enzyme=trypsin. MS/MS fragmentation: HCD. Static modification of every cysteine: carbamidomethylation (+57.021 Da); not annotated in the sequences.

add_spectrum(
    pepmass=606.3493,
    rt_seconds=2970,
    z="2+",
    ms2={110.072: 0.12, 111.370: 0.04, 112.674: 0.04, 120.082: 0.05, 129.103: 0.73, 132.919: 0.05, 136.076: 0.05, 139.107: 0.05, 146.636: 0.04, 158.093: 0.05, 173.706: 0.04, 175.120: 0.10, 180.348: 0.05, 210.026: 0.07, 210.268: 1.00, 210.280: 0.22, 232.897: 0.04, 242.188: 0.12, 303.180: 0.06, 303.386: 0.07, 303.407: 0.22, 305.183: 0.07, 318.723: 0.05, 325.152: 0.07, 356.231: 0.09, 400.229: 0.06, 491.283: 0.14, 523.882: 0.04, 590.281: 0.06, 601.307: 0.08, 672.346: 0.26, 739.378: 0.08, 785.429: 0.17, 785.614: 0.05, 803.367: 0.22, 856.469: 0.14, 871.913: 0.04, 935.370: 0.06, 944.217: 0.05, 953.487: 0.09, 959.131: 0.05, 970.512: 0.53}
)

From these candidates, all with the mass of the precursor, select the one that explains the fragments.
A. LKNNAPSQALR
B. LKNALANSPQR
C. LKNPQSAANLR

Which one? B, LKNALANSPQR.

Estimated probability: 99%
Peak annotations: 175.120 = y1+, 303.180 = y2+, 400.229 = y3+, 601.307 = y5+, 672.346 = y6+, 785.429 = y7+, 856.469 = y8+, 970.512 = y9+, 242.188 = b2+, 356.231 = b3+, 158.093 = y1-NH3+, 953.487 = y9-NH3+